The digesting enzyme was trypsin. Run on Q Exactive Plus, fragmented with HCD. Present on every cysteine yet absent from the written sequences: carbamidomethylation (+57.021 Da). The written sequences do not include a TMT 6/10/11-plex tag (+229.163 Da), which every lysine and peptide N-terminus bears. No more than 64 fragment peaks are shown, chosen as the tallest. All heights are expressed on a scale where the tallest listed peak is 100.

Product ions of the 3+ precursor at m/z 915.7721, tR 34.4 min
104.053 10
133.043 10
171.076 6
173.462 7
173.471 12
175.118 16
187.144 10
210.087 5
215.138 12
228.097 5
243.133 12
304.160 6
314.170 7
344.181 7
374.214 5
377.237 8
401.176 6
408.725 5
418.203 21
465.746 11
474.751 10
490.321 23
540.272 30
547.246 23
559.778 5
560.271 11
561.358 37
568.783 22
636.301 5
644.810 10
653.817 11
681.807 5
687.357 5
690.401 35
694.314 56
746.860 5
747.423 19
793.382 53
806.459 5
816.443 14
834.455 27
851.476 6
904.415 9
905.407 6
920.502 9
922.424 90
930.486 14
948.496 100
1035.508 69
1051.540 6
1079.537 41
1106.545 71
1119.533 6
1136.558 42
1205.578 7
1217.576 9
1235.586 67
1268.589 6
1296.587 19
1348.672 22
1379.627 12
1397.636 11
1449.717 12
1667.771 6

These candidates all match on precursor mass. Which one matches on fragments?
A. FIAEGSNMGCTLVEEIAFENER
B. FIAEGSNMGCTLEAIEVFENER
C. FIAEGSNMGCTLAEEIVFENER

B, sequence FIAEGSNMGCTLEAIEVFENER. Matching b and y ions: 19 for A, 23 for B and 21 for C.

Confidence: 99%
Fragment matches: 104.053 -> M immonium | 133.043 -> C(cam) immonium | 175.118 -> y1 | 187.144 -> internal TL-CO | 215.138 -> internal TL | 243.133 -> internal LE | 304.160 -> y2 | 314.170 -> internal IAE | 344.181 -> internal TLE | 377.237 -> b1 | 401.176 -> y3-NH3 | 418.203 -> y3 | 490.321 -> b2 | 547.246 -> y4 | 561.358 -> b3 | 690.401 -> b4 | 694.314 -> y5 | 747.423 -> b5 | 793.382 -> y6 | 806.459 -> a6 | 816.443 -> b6-H2O | 834.455 -> b6 | 904.415 -> y7-H2O | 920.502 -> a7 | 922.424 -> y7 | 930.486 -> b7-H2O | 948.496 -> b7 | 1035.508 -> y8 | 1051.540 -> a8 | 1079.537 -> b8 | 1106.545 -> y9 | 1119.533 -> b9-NH3 | 1136.558 -> b9 | 1217.576 -> y10-H2O | 1235.586 -> y10 | 1268.589 -> a10 | 1296.587 -> b10 | 1348.672 -> y11 | 1379.627 -> b11-H2O | 1397.636 -> b11 | 1449.717 -> y12